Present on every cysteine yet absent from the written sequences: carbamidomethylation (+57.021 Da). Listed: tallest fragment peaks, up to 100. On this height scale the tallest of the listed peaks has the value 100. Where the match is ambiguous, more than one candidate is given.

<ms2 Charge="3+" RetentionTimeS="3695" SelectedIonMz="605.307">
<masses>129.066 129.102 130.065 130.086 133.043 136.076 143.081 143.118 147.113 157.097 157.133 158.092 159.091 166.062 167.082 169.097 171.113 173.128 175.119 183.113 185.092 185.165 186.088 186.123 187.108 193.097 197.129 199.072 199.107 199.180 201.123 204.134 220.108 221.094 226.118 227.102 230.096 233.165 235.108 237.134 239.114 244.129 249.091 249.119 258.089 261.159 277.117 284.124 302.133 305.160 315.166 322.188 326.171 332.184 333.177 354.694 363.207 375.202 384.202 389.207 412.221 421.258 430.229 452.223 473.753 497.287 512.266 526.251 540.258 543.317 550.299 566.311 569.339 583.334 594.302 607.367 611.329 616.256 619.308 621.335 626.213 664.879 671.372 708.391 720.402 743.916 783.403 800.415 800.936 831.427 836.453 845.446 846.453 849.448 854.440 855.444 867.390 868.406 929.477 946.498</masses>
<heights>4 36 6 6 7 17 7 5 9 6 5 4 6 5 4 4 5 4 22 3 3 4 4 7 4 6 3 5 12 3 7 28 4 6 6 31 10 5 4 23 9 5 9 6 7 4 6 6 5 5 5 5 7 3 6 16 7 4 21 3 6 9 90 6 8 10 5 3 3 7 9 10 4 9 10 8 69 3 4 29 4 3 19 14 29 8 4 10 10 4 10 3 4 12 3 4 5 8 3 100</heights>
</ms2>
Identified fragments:
  175.12 y1
  322.19 y2
  421.26 y3
  550.30 y4
  621.34 y5
  720.40 y6
  849.45 y7
  946.50 y8
  473.75 y8^2
  237.13 b2
  384.20 b3
  497.29 b4
  611.33 b5
  354.69 b6^2
  868.41 b7
  158.09 y1-NH3
  305.16 y2-NH3
  831.43 y7-H2O
  929.48 y8-NH3
  594.30 b5-NH3
  583.33 a5
  326.17 internal PEV
  375.20 internal FLN
  526.25 internal PEVAE
  133.04 C(cam) immonium
Call: VHFLNPCPEVAEVFR
Reliability: 50%
Close rivals: VHFINPCPEVAEVFR (confidence 50%)
The sequence fits with Ile and with Leu.

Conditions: The sample originates from Moorella thermoacetica ATCC 39073. Spores lysed by bead beating, proteins given a short SDS-PAGE migration and in-gel trypsin digestion; nanoLC C18 75-min gradient on a Q Exactive Plus, data-dependent HCD, label-free spectral counting. Sample conditions: strain: ATCC 39073; material: spores; treatment: sporulation at 55 °C; medium: meat liver agar; extract: total spore protein extract. The protease here was trypsin. MS/MS on Exactive Plus, fragmentation by HCD.